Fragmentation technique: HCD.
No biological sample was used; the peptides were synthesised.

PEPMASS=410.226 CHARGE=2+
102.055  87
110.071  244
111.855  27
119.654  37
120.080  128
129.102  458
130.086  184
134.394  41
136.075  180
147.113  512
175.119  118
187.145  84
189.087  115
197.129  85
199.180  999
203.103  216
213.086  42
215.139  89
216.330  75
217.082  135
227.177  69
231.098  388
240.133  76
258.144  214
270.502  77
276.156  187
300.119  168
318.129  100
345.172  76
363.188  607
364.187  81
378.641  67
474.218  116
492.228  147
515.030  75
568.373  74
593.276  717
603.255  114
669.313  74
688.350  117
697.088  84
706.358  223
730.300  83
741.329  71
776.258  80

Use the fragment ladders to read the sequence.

Neutral precursor mass: 818.437 Da, from m/z 410.226 at charge 2+.

y ladder (C-terminus first), start = water + proton (19.018):
y1 147.113: +128.095 = K
y2 276.156: +129.043 = E
y3 363.188: +87.032 = S
y4 492.228: +129.040 = E
y5 593.276: +101.048 = T
y6 706.358: +113.082 = L/I
End of the y ladder to MH+: 113.09 = L/I

Record: peptide LLTESEK, matched; mass 818.439 Da, calculated. Caveat: nothing in these steps tells L from I.

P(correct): 99%
Ion assignments: 102.055 -> immonium E; 129.102 -> y1-H2O; 130.086 -> y1-NH3; 147.113 -> y1; 187.145 -> int. LT-CO; 189.087 -> int. ES-CO; 197.129 -> int. LT-H2O; 199.180 -> a2; 203.103 -> int. TE-CO; 213.086 -> int. TE-H2O; 215.139 -> int. LT; 217.082 -> int. ES; 227.177 -> b2; 231.098 -> int. TE; 258.144 -> y2-H2O; 276.156 -> y2; 300.119 -> int. TES-H2O; 318.129 -> int. TES; 345.172 -> y3-H2O; 363.188 -> y3; 474.218 -> y4-H2O; 492.228 -> y4; 593.276 -> y5; 688.350 -> y6-H2O; 706.358 -> y6